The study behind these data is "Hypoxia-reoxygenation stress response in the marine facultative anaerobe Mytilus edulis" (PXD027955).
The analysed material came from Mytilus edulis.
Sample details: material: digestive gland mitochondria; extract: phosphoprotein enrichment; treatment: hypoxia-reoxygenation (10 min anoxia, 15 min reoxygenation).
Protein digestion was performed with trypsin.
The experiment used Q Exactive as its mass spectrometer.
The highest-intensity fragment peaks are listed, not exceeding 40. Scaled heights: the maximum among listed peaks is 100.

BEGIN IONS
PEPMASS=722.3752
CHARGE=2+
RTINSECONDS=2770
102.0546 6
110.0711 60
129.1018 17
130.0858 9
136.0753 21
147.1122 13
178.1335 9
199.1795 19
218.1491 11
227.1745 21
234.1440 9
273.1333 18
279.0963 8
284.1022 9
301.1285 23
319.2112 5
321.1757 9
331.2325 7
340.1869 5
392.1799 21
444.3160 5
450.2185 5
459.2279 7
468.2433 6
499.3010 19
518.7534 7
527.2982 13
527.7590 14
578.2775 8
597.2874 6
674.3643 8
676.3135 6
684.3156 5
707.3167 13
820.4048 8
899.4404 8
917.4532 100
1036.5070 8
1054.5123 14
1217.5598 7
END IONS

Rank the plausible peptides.
- LLYHPIEQESSK | 0.99

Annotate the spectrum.
m/z 917.4532: y8
m/z 110.0711: imm. H
m/z 301.1285: internal-YH
m/z 227.1745: b2
m/z 136.0753: imm. Y
m/z 499.3010: a4
m/z 199.1795: a2
m/z 273.1333: internal-YH-CO
m/z 129.1018: y1-H2O
m/z 527.7590: y9++
m/z 1054.5123: y9
m/z 147.1122: y1
m/z 527.2982: b4
m/z 707.3167: y6
m/z 321.1757: y3
m/z 234.1440: y2
m/z 130.0858: y1-NH3
m/z 578.2775: y5
m/z 820.4048: y7
m/z 1036.5070: y9-H2O
m/z 899.4404: y8-H2O
m/z 518.7534: y9-H2O++
m/z 459.2279: y8++
m/z 102.0546: imm. E
m/z 468.2433: internal-PIEQ
m/z 597.2874: b10-NH3++
m/z 450.2185: y4
m/z 340.1869: internal-PIE
m/z 684.3156: internal-PIEQES

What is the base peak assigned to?
Assignment for m/z 917.4532: y8, i.e. the last 8 residues (PIEQESSK), charge 1+.

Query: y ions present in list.
y1, y2, y3, y4, y5, y6, y7, y8 and y9.